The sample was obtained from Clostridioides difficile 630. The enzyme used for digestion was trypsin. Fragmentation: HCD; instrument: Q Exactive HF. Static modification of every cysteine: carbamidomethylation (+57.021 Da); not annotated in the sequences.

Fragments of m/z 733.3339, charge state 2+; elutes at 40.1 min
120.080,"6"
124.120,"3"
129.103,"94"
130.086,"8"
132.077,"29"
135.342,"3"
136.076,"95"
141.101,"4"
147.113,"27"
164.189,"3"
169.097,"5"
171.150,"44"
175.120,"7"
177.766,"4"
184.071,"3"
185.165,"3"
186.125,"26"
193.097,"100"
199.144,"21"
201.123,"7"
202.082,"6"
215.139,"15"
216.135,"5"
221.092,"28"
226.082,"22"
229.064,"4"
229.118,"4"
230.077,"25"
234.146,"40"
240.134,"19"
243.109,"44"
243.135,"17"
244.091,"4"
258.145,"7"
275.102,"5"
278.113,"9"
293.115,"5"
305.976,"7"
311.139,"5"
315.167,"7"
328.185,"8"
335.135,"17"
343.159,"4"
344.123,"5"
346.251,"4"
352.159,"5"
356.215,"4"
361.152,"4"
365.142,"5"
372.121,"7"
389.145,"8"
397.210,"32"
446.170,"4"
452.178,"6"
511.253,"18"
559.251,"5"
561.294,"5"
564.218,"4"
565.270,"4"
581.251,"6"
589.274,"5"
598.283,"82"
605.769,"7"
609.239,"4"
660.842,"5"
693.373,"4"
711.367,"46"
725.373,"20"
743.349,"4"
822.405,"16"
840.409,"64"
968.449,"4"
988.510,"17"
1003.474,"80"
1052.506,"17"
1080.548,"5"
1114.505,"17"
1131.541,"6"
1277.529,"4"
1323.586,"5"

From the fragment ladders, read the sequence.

The precursor, m/z 733.3339 with charge state 2+, has neutral mass 1464.653 Da.

y series read C-terminus first; origin at water plus a proton (19.018):
y1 147.113: +128.095 = K
y2 234.146: +87.033 = S
y3 397.210: +163.064 = Y
y4 511.253: +114.043 = N
y5 598.283: +87.030 = S
y6 711.367: +113.084 = L/I
y7 840.409: +129.042 = E
y8 1003.474: +163.065 = Y
y9 1131.541: +128.067 = Q
What remains between the final y ion and the whole peptide (MH+)? 334.12 = a stretch that the mass alone does not identify

b series, N-terminal end first, starting from the mass of a proton (1.007):
b2 221.092: +220.085 = possibly G + Y
b3 335.135: +114.043 = N

Together the steps give {220.085}NQYELSNYSK, with each open stretch written as its mass. L is written for L/I.

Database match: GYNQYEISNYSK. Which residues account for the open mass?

GY accounts for the 220.085 gap (calc. 220.085).
The peptide's calculated mass is 1464.652 Da.

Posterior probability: 99%
Matched peaks: 129.103 (y1-H2O), 130.086 (y1-NH3), 136.076 (imm(Y)), 147.113 (y1), 184.071 (int. SN-H2O), 193.097 (a2), 201.123 (int. IS), 202.082 (int. SN), 215.139 (int. EI-CO), 216.135 (y2-H2O), 221.092 (b2), 234.146 (y2), 243.109 (int. NQ), 243.135 (int. EI), 275.102 (int. YE-H2O), 278.113 (int. YN), 293.115 (int. YE), 315.167 (int. ISN), 335.135 (b3), 397.210 (y3), 446.170 (b4-NH3), 452.178 (int. SNYS), 511.253 (y4), 581.251 (y5-NH3), 598.283 (y5), 711.367 (y6), 822.405 (y7-H2O), 840.409 (y7), 1003.474 (y8), 1114.505 (y9-NH3), 1131.541 (y9)